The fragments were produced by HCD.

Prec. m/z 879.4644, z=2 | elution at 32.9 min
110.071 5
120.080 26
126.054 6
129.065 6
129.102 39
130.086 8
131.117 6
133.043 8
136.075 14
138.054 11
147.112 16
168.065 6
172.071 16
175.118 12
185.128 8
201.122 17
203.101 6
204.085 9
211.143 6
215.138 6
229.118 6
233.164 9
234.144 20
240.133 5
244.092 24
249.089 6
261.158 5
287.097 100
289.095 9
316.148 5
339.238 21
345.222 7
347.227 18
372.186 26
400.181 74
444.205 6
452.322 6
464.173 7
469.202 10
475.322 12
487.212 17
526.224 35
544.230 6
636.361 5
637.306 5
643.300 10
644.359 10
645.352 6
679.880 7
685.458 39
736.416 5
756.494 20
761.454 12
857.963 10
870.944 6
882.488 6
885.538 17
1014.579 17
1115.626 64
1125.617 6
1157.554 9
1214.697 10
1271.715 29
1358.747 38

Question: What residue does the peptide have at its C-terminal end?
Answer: Lysine [K].

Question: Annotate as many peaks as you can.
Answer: 147.112: y1 +K; 234.144: y2 +S; 347.227: y3 +L; 475.322: y4 +K; 685.458: y6 +PL; 756.494: y7 +A; 885.538: y8 +E; 1014.579: y9 +E; 1115.626: y10 +T; 1214.697: y11 +V; 1271.715: y12 +G; 636.361: y12^2; 1358.747: y13 +S; 679.880: y13^2; 736.416: y14^2 +L; 172.071: b2 +(carb)-GA; 287.097: b3 +D; 400.181: b4 +L; 487.212: b5 +S; 544.230: b6 +G; 643.300: b7 +V; 129.102: y1-18; 130.086: y1-17; 469.202: b5-18; 526.224: b6-18; 372.186: a4; 870.944: precursor-17^2; 201.122: int(LS); 211.143: int(PL); 229.118: int(DL); 316.148: int(DLS); 339.238: int(PLK); 452.322: int(PLKL)

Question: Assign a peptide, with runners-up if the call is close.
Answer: (carb)-GADLSGVTEEAPLKLSK
Reliability: 99%

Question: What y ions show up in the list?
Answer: y1, y2, y3, y4, y6, y7, y8, y9, y10, y11, y12, y13 and y14.

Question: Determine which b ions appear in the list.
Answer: b2, b3, b4, b5, b6 and b7.

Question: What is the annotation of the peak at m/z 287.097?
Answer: m/z 287.097 corresponds to b3, i.e. the first 3 residues (GAD), charge 1+.